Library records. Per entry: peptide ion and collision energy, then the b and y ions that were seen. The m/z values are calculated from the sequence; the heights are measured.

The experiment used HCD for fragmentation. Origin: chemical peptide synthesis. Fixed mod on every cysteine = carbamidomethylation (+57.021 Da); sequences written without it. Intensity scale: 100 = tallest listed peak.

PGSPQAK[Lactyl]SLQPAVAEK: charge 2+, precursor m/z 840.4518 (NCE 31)
147.113|59 y1+
155.081|23 b2+
242.114|26 b3+
276.155|38 y2+
347.193|56 y3+
446.261|13 y4+
467.225|11 b5+
469.751|5 b9++
517.298|14 y5+
538.262|27 b6+
582.306|2 b11++
614.351|100 y6+
702.878|6 b14++
719.899|33 y13++
738.378|11 b7+
767.399|3 b15++
825.410|16 b8+
855.493|2 y8+
942.525|53 y9+
1066.553|7 b10+
1142.642|19 y10+
1213.679|16 y11+
1438.790|2 y13+

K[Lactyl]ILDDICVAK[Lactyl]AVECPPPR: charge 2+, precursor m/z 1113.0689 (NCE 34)
175.119|25 y1+
272.172|11 y2+
314.207|55 b2+
369.224|17 y3+
427.292|24 b3+
466.277|100 y4+
542.318|15 b4+
657.345|30 b5+
770.429|7 b6+
1029.529|7 b8+
1683.819|16 y14+
1798.846|20 y15+

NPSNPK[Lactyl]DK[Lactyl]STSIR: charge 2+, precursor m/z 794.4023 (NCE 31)
175.119|27 y1+
212.103|53 b2+
288.203|4 y2+
299.135|18 b3+
375.235|10 y3+
413.178|20 b4+
476.283|8 y4+
510.231|2 b5+
539.791|1 y8++
556.765|2 b9++
563.315|23 y5+
588.317|76 y9++
645.338|14 y10++
710.347|3 b6+
737.381|17 y12++
763.431|22 y6+
825.374|5 b7+
878.458|35 y7+
1078.574|8 y8+
1175.627|100 y9+
1289.670|26 y10+
1376.702|18 y11+

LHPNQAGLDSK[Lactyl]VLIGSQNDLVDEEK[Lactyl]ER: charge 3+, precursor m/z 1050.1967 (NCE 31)
175.119|20 y1+
251.150|26 b2+
304.162|12 y2+
504.278|24 y3+
590.305|1 b5+
617.315|51 b11++
633.320|24 y4+
661.342|15 b6+
666.849|73 b12++
718.363|4 b7+
723.391|24 b13++
723.839|2 y11++
762.363|21 y5+
767.355|2 y12++
779.933|10 b14++
795.866|9 y13++
808.444|3 b15++
831.447|19 b8+
851.960|2 b16++
852.408|4 y14++
877.390|100 y6+
908.950|2 y15++
915.989|2 b17++
946.474|21 b9+
958.484|1 y16++
973.010|5 b18++
976.458|57 y7+
1030.524|1 b19++
1033.506|30 b10+
1058.542|2 y17++
1089.542|24 y8+
1159.572|4 y19++
1204.569|17 y9+
1233.622|19 b11+
1244.624|1 y21++
1318.612|38 y10+
1332.691|36 b12+
1445.775|28 b13+
1446.671|11 y11+
1533.703|19 y12+
1558.859|19 b14+
1590.724|60 y13+
1615.880|3 b15+
1702.912|2 b16+
1703.808|12 y14+
1816.892|6 y15+
1915.961|1 y16+

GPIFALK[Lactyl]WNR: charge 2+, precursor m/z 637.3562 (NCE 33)
155.081|67 b2+
175.119|16 y1+
268.166|22 b3+
289.162|7 y2+
415.234|2 b4+
475.241|19 y3+
486.271|4 b5+
599.355|2 b6+
675.357|28 y4+
788.441|43 y5+
859.478|76 y6+
1006.547|100 y7+
1119.631|21 y8+

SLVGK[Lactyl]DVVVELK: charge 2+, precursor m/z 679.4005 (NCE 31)
147.113|48 y1+
201.123|100 b2+
260.197|16 y2+
357.213|12 b4+
389.239|17 y3+
488.308|22 y4+
501.298|5 y8++
529.808|2 y9++
557.329|1 b5+
579.342|9 y10++
587.376|13 y5+
606.348|1 b11++
635.884|2 y11++
672.356|2 b6+
686.445|9 y6+
801.472|29 y7+
870.493|1 b8+
969.562|1 b9+
1001.588|14 y8+
1058.609|61 y9+
1157.678|16 y10+

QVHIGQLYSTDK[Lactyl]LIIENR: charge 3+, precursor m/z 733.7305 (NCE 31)
175.119|92 y1+
228.134|14 b2+
268.153|5 b5++
289.162|38 y2+
365.193|10 b3+
418.204|39 y3+
470.256|6 b8++
478.277|2 b4+
479.290|4 y7++
513.772|3 b9++
531.289|100 y4+
535.299|12 b5+
587.327|11 y9++
621.809|10 b11++
630.843|5 y10++
644.373|76 y5+
663.357|38 b6+
712.375|13 y11++
721.867|10 b12++
757.457|40 y6+
776.441|21 b7+
778.409|3 b13++
891.493|5 b15++
939.505|6 b8+
957.573|21 y7+
986.529|6 y16++
1026.537|5 b9+
1072.600|20 y8+
1127.584|2 b10+
1173.647|12 y9+
1242.611|20 b11+
1260.679|40 y10+
1423.743|7 y11+
1442.727|4 b12+
1536.827|1 y12+